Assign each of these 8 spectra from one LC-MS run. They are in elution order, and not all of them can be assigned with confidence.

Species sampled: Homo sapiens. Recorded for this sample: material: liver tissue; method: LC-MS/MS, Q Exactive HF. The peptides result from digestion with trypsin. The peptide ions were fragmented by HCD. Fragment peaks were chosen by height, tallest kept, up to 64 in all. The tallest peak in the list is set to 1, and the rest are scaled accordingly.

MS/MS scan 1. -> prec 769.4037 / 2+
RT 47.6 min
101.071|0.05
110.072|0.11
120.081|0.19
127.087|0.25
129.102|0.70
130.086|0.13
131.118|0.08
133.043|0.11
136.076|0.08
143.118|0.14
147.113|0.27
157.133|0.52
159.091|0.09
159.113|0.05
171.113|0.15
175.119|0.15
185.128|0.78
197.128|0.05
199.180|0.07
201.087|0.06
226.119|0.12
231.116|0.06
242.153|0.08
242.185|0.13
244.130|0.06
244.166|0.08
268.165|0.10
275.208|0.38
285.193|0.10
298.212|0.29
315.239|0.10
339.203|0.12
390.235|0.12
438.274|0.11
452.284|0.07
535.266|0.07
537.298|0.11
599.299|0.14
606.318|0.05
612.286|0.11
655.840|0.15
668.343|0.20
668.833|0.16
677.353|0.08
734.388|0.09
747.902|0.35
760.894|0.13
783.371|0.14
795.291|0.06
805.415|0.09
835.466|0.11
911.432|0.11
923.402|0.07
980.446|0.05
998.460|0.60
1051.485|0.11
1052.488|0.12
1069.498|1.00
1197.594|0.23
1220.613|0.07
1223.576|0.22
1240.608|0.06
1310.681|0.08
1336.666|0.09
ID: [+43.0058]-ALLKASQDMFDKK
Assignment confidence: 99%
Labelled peaks:
101.071|0.05 <imm Q>
110.072|0.11 <none>
120.081|0.19 <imm F>
127.087|0.25 <none>
129.102|0.70 <y1-H2O>
130.086|0.13 <y1-NH3>
131.118|0.08 <none>
133.043|0.11 <none>
136.076|0.08 <none>
143.118|0.14 <none>
147.113|0.27 <y1>
157.133|0.52 <none>
159.091|0.09 <none>
159.113|0.05 <none>
171.113|0.15 <none>
175.119|0.15 <none>
185.128|0.78 <none>
197.128|0.05 <none>
199.180|0.07 <none>
201.087|0.06 <none>
226.119|0.12 <none>
231.116|0.06 <none>
242.153|0.08 <none>
242.185|0.13 <LK internal>
244.130|0.06 <DK internal>
244.166|0.08 <none>
268.165|0.10 <none>
275.208|0.38 <y2>
285.193|0.10 <none>
298.212|0.29 <none>
315.239|0.10 <none>
339.203|0.12 <none>
390.235|0.12 <y3>
438.274|0.11 <none>
452.284|0.07 <b4-NH3>
535.266|0.07 <none>
537.298|0.11 <y4>
599.299|0.14 <y10++>
606.318|0.05 <none>
612.286|0.11 <none>
655.840|0.15 <y11++>
668.343|0.20 <y5>
668.833|0.16 <none>
677.353|0.08 <none>
734.388|0.09 <none>
747.902|0.35 <none>
760.894|0.13 <p-NH3++>
783.371|0.14 <y6>
795.291|0.06 <none>
805.415|0.09 <none>
835.466|0.11 <none>
911.432|0.11 <y7>
923.402|0.07 <none>
980.446|0.05 <y8-H2O>
998.460|0.60 <y8>
1051.485|0.11 <y9-H2O>
1052.488|0.12 <y9-H2O M+1>
1069.498|1.00 <y9>
1197.594|0.23 <y10>
1220.613|0.07 <none>
1223.576|0.22 <none>
1240.608|0.06 <none>
1310.681|0.08 <y11>
1336.666|0.09 <none>

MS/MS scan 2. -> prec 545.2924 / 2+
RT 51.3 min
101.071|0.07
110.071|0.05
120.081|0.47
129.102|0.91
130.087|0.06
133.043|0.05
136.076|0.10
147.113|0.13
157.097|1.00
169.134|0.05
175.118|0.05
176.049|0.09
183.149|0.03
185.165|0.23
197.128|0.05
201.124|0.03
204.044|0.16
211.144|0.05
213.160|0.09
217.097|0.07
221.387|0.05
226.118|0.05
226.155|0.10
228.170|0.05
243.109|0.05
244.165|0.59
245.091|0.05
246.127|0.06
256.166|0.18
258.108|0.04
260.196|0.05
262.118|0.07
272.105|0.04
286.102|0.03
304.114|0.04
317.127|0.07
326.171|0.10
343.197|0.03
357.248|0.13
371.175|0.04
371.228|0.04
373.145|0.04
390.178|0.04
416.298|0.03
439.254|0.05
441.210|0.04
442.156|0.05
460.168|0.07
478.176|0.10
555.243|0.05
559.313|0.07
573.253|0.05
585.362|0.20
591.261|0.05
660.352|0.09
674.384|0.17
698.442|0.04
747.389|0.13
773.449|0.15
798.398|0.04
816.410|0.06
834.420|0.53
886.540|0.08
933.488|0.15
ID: [+43.0058]-LVSSTSDLPK
Assignment confidence: 99%
Labelled peaks:
101.071|0.07 <none>
110.071|0.05 <none>
120.081|0.47 <none>
129.102|0.91 <a1>
130.087|0.06 <y1-NH3>
133.043|0.05 <none>
136.076|0.10 <none>
147.113|0.13 <y1>
157.097|1.00 <b1>
169.134|0.05 <none>
175.118|0.05 <none>
176.049|0.09 <none>
183.149|0.03 <LP-CO internal>
185.165|0.23 <none>
197.128|0.05 <none>
201.124|0.03 <none>
204.044|0.16 <none>
211.144|0.05 <LP internal>
213.160|0.09 <none>
217.097|0.07 <none>
221.387|0.05 <none>
226.118|0.05 <none>
226.155|0.10 <y2-H2O>
228.170|0.05 <a2>
243.109|0.05 <none>
244.165|0.59 <y2>
245.091|0.05 <none>
246.127|0.06 <none>
256.166|0.18 <b2>
258.108|0.04 <none>
260.196|0.05 <none>
262.118|0.07 <none>
272.105|0.04 <none>
286.102|0.03 <TSD-H2O internal>
304.114|0.04 <TSD internal>
317.127|0.07 <none>
326.171|0.10 <DLP internal>
343.197|0.03 <b3>
357.248|0.13 <y3>
371.175|0.04 <none>
371.228|0.04 <none>
373.145|0.04 <none>
390.178|0.04 <none>
416.298|0.03 <none>
439.254|0.05 <none>
441.210|0.04 <none>
442.156|0.05 <none>
460.168|0.07 <none>
478.176|0.10 <none>
555.243|0.05 <none>
559.313|0.07 <y5>
573.253|0.05 <none>
585.362|0.20 <none>
591.261|0.05 <none>
660.352|0.09 <y6>
674.384|0.17 <none>
698.442|0.04 <none>
747.389|0.13 <y7>
773.449|0.15 <none>
798.398|0.04 <none>
816.410|0.06 <y8-H2O>
834.420|0.53 <y8>
886.540|0.08 <none>
933.488|0.15 <y9>

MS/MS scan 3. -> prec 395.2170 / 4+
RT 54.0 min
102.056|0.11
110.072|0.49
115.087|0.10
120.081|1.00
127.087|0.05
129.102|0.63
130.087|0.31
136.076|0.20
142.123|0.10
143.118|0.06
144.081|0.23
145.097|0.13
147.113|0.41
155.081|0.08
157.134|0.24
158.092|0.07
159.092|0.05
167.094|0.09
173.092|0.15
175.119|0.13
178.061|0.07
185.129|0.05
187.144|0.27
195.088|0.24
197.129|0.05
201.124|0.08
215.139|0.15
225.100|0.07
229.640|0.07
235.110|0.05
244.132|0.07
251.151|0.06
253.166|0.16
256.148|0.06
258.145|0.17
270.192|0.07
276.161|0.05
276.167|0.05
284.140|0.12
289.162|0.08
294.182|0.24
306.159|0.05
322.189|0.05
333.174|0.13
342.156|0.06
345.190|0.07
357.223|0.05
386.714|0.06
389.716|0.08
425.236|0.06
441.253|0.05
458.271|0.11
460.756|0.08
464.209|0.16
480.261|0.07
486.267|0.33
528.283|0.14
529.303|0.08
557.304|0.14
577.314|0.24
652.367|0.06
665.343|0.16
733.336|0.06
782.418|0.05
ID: IRSEATAAIHSFFK
Assignment confidence: 99%
Labelled peaks:
102.056|0.11 <imm E>
110.072|0.49 <imm H>
115.087|0.10 <none>
120.081|1.00 <imm F>
127.087|0.05 <b2-NH3++>
129.102|0.63 <y1-H2O>
130.087|0.31 <y1-NH3>
136.076|0.20 <none>
142.123|0.10 <none>
143.118|0.06 <none>
144.081|0.23 <none>
145.097|0.13 <AT-CO internal>
147.113|0.41 <y1>
155.081|0.08 <AT-H2O internal>
157.134|0.24 <AI-CO internal>
158.092|0.07 <none>
159.092|0.05 <none>
167.094|0.09 <none>
173.092|0.15 <AT internal>
175.119|0.13 <none>
178.061|0.07 <none>
185.129|0.05 <AI internal>
187.144|0.27 <none>
195.088|0.24 <none>
197.129|0.05 <none>
201.124|0.08 <none>
215.139|0.15 <none>
225.100|0.07 <HS internal>
229.640|0.07 <none>
235.110|0.05 <SF internal>
244.132|0.07 <ATA internal>
251.151|0.06 <IH internal>
253.166|0.16 <b2-NH3>
256.148|0.06 <none>
258.145|0.17 <none>
270.192|0.07 <b2>
276.161|0.05 <none>
276.167|0.05 <none>
284.140|0.12 <none>
289.162|0.08 <none>
294.182|0.24 <y2>
306.159|0.05 <none>
322.189|0.05 <AIH internal>
333.174|0.13 <y5++>
342.156|0.06 <none>
345.190|0.07 <none>
357.223|0.05 <b3>
386.714|0.06 <none>
389.716|0.08 <y6++>
425.236|0.06 <y7++>
441.253|0.05 <y3>
458.271|0.11 <a4>
460.756|0.08 <y8++>
464.209|0.16 <none>
480.261|0.07 <none>
486.267|0.33 <b4>
528.283|0.14 <y4>
529.303|0.08 <none>
557.304|0.14 <b5>
577.314|0.24 <none>
652.367|0.06 <none>
665.343|0.16 <y5>
733.336|0.06 <none>
782.418|0.05 <b8-H2O>

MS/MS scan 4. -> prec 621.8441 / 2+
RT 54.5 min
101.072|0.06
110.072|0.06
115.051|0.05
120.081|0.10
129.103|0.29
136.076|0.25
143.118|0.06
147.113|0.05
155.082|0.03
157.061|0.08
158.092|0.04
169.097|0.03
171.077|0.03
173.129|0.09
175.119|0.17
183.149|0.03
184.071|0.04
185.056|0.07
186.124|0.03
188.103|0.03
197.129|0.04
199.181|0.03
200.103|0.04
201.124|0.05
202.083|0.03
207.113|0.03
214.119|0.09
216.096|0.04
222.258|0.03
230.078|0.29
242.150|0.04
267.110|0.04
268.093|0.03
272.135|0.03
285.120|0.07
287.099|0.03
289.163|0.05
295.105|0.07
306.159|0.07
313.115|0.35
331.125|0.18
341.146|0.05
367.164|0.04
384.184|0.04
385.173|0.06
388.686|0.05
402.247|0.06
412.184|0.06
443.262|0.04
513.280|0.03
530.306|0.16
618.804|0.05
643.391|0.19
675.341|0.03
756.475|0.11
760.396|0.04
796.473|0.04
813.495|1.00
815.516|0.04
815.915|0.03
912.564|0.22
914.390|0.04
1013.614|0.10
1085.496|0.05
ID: N[+0.9840]NTVGLIQLNR
Assignment confidence: 50%
Also possible: NN[+0.9840]TVGLIQLNR (45%)
Same sequence; the site is what is uncertain.
Labelled peaks (top candidate):
101.072|0.06 <imm Q>
110.072|0.06 <none>
115.051|0.05 <none>
120.081|0.10 <none>
129.103|0.29 <none>
136.076|0.25 <none>
143.118|0.06 <none>
147.113|0.05 <none>
155.082|0.03 <none>
157.061|0.08 <none>
158.092|0.04 <y1-NH3>
169.097|0.03 <none>
171.077|0.03 <none>
173.129|0.09 <TV-CO internal>
175.119|0.17 <y1>
183.149|0.03 <none>
184.071|0.04 <none>
185.056|0.07 <none>
186.124|0.03 <none>
188.103|0.03 <NT-CO internal>
197.129|0.04 <none>
199.181|0.03 <none>
200.103|0.04 <none>
201.124|0.05 <TV internal>
202.083|0.03 <a2>
207.113|0.03 <none>
214.119|0.09 <none>
216.096|0.04 <NT internal>
222.258|0.03 <none>
230.078|0.29 <b2>
242.150|0.04 <IQ internal>
267.110|0.04 <none>
268.093|0.03 <none>
272.135|0.03 <y2-NH3>
285.120|0.07 <none>
287.099|0.03 <none>
289.163|0.05 <y2>
295.105|0.07 <none>
306.159|0.07 <none>
313.115|0.35 <b3-H2O>
331.125|0.18 <b3>
341.146|0.05 <none>
367.164|0.04 <none>
384.184|0.04 <none>
385.173|0.06 <none>
388.686|0.05 <none>
402.247|0.06 <y3>
412.184|0.06 <b4-H2O>
443.262|0.04 <none>
513.280|0.03 <y4-NH3>
530.306|0.16 <y4>
618.804|0.05 <none>
643.391|0.19 <y5>
675.341|0.03 <none>
756.475|0.11 <y6>
760.396|0.04 <none>
796.473|0.04 <y7-NH3>
813.495|1.00 <y7>
815.516|0.04 <none>
815.915|0.03 <none>
912.564|0.22 <y8>
914.390|0.04 <none>
1013.614|0.10 <y9>
1085.496|0.05 <none>

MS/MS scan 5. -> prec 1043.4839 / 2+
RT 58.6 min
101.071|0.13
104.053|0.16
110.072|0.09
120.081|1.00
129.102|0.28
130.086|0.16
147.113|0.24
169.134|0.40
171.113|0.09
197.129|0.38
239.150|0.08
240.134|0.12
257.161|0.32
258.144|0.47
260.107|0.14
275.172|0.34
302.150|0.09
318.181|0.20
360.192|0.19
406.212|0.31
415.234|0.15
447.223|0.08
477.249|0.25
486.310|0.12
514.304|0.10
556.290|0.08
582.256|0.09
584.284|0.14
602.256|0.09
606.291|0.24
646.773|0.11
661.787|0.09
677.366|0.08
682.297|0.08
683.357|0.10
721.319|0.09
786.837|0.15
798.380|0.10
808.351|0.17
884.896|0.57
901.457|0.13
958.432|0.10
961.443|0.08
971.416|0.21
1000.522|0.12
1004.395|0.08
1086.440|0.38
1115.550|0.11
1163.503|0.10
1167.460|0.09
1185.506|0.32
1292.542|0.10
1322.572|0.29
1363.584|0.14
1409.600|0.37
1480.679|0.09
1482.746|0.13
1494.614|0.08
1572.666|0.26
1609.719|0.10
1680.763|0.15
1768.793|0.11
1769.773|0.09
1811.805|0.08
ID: LGFPVYSHVDYSN[+0.9840]EAMQK
Assignment confidence: 99%
Labelled peaks:
101.071|0.13 <imm Q>
104.053|0.16 <imm M>
110.072|0.09 <imm H>
120.081|1.00 <imm F>
129.102|0.28 <y1-H2O>
130.086|0.16 <y1-NH3>
147.113|0.24 <y1>
169.134|0.40 <PV-CO internal>
171.113|0.09 <b2>
197.129|0.38 <PV internal>
239.150|0.08 <none>
240.134|0.12 <none>
257.161|0.32 <y2-H2O>
258.144|0.47 <y2-NH3>
260.107|0.14 <MQ internal>
275.172|0.34 <y2>
302.150|0.09 <GFP internal>
318.181|0.20 <b3>
360.192|0.19 <PVY internal>
406.212|0.31 <y3>
415.234|0.15 <b4>
447.223|0.08 <PVYS internal>
477.249|0.25 <y4>
486.310|0.12 <a5>
514.304|0.10 <b5>
556.290|0.08 <none>
582.256|0.09 <none>
584.284|0.14 <PVYSH internal>
602.256|0.09 <none>
606.291|0.24 <y5>
646.773|0.11 <none>
661.787|0.09 <y11++>
677.366|0.08 <b6>
682.297|0.08 <none>
683.357|0.10 <none>
721.319|0.09 <y6>
786.837|0.15 <y13++>
798.380|0.10 <none>
808.351|0.17 <y7>
884.896|0.57 <y15++>
901.457|0.13 <b8>
958.432|0.10 <y16++>
961.443|0.08 <none>
971.416|0.21 <y8>
1000.522|0.12 <b9>
1004.395|0.08 <none>
1086.440|0.38 <y9>
1115.550|0.11 <b10>
1163.503|0.10 <none>
1167.460|0.09 <none>
1185.506|0.32 <y10>
1292.542|0.10 <none>
1322.572|0.29 <y11>
1363.584|0.14 <none>
1409.600|0.37 <y12>
1480.679|0.09 <b13>
1482.746|0.13 <none>
1494.614|0.08 <none>
1572.666|0.26 <y13>
1609.719|0.10 <b14>
1680.763|0.15 <b15>
1768.793|0.11 <y15>
1769.773|0.09 <none>
1811.805|0.08 <b16>

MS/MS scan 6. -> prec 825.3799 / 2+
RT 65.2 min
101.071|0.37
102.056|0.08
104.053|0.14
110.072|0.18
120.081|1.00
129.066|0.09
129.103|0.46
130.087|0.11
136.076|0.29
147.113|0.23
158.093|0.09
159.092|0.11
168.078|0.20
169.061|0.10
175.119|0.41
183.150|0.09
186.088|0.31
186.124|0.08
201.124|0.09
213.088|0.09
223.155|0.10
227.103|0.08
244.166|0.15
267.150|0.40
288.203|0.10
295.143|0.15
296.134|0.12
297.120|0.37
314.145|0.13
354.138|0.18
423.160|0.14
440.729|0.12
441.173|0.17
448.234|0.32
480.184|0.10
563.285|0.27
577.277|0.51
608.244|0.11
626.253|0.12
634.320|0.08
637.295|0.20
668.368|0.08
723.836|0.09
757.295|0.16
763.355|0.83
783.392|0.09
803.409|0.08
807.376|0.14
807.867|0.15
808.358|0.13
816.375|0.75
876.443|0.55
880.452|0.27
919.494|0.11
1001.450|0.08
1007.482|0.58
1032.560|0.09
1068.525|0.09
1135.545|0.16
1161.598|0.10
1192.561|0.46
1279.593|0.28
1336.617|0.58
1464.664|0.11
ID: QGQGSGQMLWEC[+57.0215]LR
Assignment confidence: 99%
Labelled peaks:
101.071|0.37 <a1>
102.056|0.08 <imm E>
104.053|0.14 <imm M>
110.072|0.18 <none>
120.081|1.00 <none>
129.066|0.09 <none>
129.103|0.46 <none>
130.087|0.11 <none>
136.076|0.29 <none>
147.113|0.23 <none>
158.093|0.09 <a2>
159.092|0.11 <imm W>
168.078|0.20 <b2-H2O>
169.061|0.10 <b2-NH3>
175.119|0.41 <y1>
183.150|0.09 <none>
186.088|0.31 <b2>
186.124|0.08 <none>
201.124|0.09 <none>
213.088|0.09 <none>
223.155|0.10 <none>
227.103|0.08 <none>
244.166|0.15 <none>
267.150|0.40 <none>
288.203|0.10 <y2>
295.143|0.15 <none>
296.134|0.12 <b3-H2O>
297.120|0.37 <b3-NH3>
314.145|0.13 <b3>
354.138|0.18 <b4-NH3>
423.160|0.14 <none>
440.729|0.12 <none>
441.173|0.17 <b5-NH3>
448.234|0.32 <y3>
480.184|0.10 <none>
563.285|0.27 <none>
577.277|0.51 <y4>
608.244|0.11 <none>
626.253|0.12 <b7-NH3>
634.320|0.08 <none>
637.295|0.20 <none>
668.368|0.08 <none>
723.836|0.09 <y12-H2O++>
757.295|0.16 <b8-NH3>
763.355|0.83 <y5>
783.392|0.09 <none>
803.409|0.08 <none>
807.376|0.14 <none>
807.867|0.15 <none>
808.358|0.13 <none>
816.375|0.75 <p-H2O++>
876.443|0.55 <y6>
880.452|0.27 <none>
919.494|0.11 <none>
1001.450|0.08 <none>
1007.482|0.58 <y7>
1032.560|0.09 <none>
1068.525|0.09 <none>
1135.545|0.16 <y8>
1161.598|0.10 <none>
1192.561|0.46 <y9>
1279.593|0.28 <y10>
1336.617|0.58 <y11>
1464.664|0.11 <y12>

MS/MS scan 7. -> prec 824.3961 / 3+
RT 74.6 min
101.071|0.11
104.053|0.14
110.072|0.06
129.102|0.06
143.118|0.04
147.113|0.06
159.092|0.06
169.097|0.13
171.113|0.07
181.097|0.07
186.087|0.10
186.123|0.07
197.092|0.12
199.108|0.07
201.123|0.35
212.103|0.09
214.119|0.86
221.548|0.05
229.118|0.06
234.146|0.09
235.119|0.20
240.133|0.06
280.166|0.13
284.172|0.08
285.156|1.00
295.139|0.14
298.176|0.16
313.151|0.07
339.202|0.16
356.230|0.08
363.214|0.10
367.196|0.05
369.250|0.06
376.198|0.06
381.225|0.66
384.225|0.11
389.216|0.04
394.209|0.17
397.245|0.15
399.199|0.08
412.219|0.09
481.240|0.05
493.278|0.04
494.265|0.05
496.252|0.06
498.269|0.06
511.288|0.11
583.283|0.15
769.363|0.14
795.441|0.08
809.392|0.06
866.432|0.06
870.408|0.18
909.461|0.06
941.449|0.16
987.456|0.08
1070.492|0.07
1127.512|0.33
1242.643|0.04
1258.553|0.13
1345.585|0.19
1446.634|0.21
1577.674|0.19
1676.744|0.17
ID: VNAVNPTVVMTSMGQ[+0.9840]ATWSDPHK
Assignment confidence: 99%
Labelled peaks:
101.071|0.11 <none>
104.053|0.14 <imm M>
110.072|0.06 <imm H>
129.102|0.06 <y1-H2O>
143.118|0.04 <AV-CO internal>
147.113|0.06 <y1>
159.092|0.06 <imm W>
169.097|0.13 <none>
171.113|0.07 <AV internal>
181.097|0.07 <PT-H2O internal>
186.087|0.10 <NA internal>
186.123|0.07 <a2>
197.092|0.12 <b2-NH3>
199.108|0.07 <PT internal>
201.123|0.35 <TV internal>
212.103|0.09 <NP internal>
214.119|0.86 <b2>
221.548|0.05 <none>
229.118|0.06 <none>
234.146|0.09 <none>
235.119|0.20 <PH internal>
240.133|0.06 <none>
280.166|0.13 <PTV-H2O internal>
284.172|0.08 <y2>
285.156|1.00 <b3>
295.139|0.14 <NPT-H2O internal>
298.176|0.16 <PTV internal>
313.151|0.07 <NPT internal>
339.202|0.16 <none>
356.230|0.08 <a4>
363.214|0.10 <y3-H2O>
367.196|0.05 <b4-NH3>
369.250|0.06 <none>
376.198|0.06 <none>
381.225|0.66 <y3>
384.225|0.11 <b4>
389.216|0.04 <none>
394.209|0.17 <none>
397.245|0.15 <PTVV internal>
399.199|0.08 <NAVN internal>
412.219|0.09 <VNPT internal>
481.240|0.05 <b5-NH3>
493.278|0.04 <none>
494.265|0.05 <none>
496.252|0.06 <y4>
498.269|0.06 <b5>
511.288|0.11 <none>
583.283|0.15 <y5>
769.363|0.14 <y6>
795.441|0.08 <b8>
809.392|0.06 <none>
866.432|0.06 <none>
870.408|0.18 <y7>
909.461|0.06 <none>
941.449|0.16 <y8>
987.456|0.08 <y18++>
1070.492|0.07 <y9>
1127.512|0.33 <y10>
1242.643|0.04 <none>
1258.553|0.13 <y11>
1345.585|0.19 <y12>
1446.634|0.21 <y13>
1577.674|0.19 <y14>
1676.744|0.17 <y15>

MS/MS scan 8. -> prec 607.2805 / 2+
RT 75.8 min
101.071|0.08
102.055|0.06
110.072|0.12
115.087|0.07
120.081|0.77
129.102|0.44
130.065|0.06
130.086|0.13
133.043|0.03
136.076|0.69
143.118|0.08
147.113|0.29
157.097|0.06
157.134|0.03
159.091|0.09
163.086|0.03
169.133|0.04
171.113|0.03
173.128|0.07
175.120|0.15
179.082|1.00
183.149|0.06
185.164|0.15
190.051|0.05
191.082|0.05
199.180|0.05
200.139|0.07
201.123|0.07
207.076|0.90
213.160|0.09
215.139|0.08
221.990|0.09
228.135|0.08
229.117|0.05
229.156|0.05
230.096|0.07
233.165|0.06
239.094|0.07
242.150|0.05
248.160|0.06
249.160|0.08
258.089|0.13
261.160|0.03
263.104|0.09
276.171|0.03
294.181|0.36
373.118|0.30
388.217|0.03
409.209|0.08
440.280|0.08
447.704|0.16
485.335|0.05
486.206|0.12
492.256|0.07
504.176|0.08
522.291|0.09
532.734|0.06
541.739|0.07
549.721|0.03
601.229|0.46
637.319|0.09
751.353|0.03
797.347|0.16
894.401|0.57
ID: [+43.0058]-YIPC[+57.0215]DLDFK
Assignment confidence: 99%
Labelled peaks:
101.071|0.08 <none>
102.055|0.06 <none>
110.072|0.12 <none>
115.087|0.07 <none>
120.081|0.77 <imm F>
129.102|0.44 <y1-H2O>
130.065|0.06 <none>
130.086|0.13 <y1-NH3>
133.043|0.03 <imm C(cam)>
136.076|0.69 <imm Y>
143.118|0.08 <none>
147.113|0.29 <y1>
157.097|0.06 <none>
157.134|0.03 <none>
159.091|0.09 <none>
163.086|0.03 <none>
169.133|0.04 <none>
171.113|0.03 <none>
173.128|0.07 <none>
175.120|0.15 <none>
179.082|1.00 <a1>
183.149|0.06 <none>
185.164|0.15 <none>
190.051|0.05 <none>
191.082|0.05 <none>
199.180|0.05 <none>
200.139|0.07 <none>
201.123|0.07 <DL-CO internal>
207.076|0.90 <b1>
213.160|0.09 <none>
215.139|0.08 <none>
221.990|0.09 <none>
228.135|0.08 <none>
229.117|0.05 <DL internal>
229.156|0.05 <none>
230.096|0.07 <PC[+57.0215]-CO internal>
233.165|0.06 <none>
239.094|0.07 <none>
242.150|0.05 <none>
248.160|0.06 <none>
249.160|0.08 <none>
258.089|0.13 <PC[+57.0215] internal>
261.160|0.03 <none>
263.104|0.09 <DF internal>
276.171|0.03 <y2-H2O>
294.181|0.36 <y2>
373.118|0.30 <PC[+57.0215]D internal>
388.217|0.03 <none>
409.209|0.08 <y3>
440.280|0.08 <none>
447.704|0.16 <y7++>
485.335|0.05 <none>
486.206|0.12 <none>
492.256|0.07 <none>
504.176|0.08 <C[+57.0215]DLD internal>
522.291|0.09 <y4>
532.734|0.06 <none>
541.739|0.07 <none>
549.721|0.03 <none>
601.229|0.46 <PC[+57.0215]DLD internal>
637.319|0.09 <y5>
751.353|0.03 <none>
797.347|0.16 <y6>
894.401|0.57 <y7>